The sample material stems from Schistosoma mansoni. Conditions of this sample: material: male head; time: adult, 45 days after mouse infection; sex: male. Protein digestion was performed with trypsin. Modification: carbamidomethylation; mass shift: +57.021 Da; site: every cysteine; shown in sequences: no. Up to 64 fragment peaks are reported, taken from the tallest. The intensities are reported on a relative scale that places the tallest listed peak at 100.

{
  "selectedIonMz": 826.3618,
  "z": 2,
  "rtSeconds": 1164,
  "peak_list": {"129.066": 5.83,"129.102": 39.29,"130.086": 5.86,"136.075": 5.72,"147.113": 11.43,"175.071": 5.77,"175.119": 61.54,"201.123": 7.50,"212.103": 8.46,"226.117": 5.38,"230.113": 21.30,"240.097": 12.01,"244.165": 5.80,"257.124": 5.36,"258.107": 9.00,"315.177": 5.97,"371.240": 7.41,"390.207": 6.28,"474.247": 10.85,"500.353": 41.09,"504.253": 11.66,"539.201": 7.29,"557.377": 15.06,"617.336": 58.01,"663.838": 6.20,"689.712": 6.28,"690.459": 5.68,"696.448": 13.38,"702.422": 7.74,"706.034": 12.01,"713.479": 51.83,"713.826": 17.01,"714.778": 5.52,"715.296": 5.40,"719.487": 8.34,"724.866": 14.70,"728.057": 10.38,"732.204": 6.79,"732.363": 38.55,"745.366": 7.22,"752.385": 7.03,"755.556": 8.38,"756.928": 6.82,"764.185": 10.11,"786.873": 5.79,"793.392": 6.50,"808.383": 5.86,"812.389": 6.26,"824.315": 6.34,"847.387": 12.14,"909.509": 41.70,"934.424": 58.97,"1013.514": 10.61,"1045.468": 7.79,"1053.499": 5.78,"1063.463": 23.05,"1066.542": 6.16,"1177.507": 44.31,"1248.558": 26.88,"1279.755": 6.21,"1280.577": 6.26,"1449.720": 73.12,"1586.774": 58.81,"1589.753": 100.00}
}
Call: SSTQANESDDLNSQR, probability 99%
Formula: C62H102N22O31
Share of listed intensity explained: 31%
Cleavages seen: 11 of 14
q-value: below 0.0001
Precursor neutral mass: 1650.709 Da
Order not shown by the fragments: T3-Q4, S13-Q14
Fragment ions: {"b2": 175.071, "y1": 175.119, "b3-H2O": 258.107, "y3": 390.207, "y4": 504.253, "y5": 617.336, "y6": 732.363, "y7": 847.387, "y8": 934.424, "y9": 1063.463, "y10": 1177.507, "y11": 1248.558}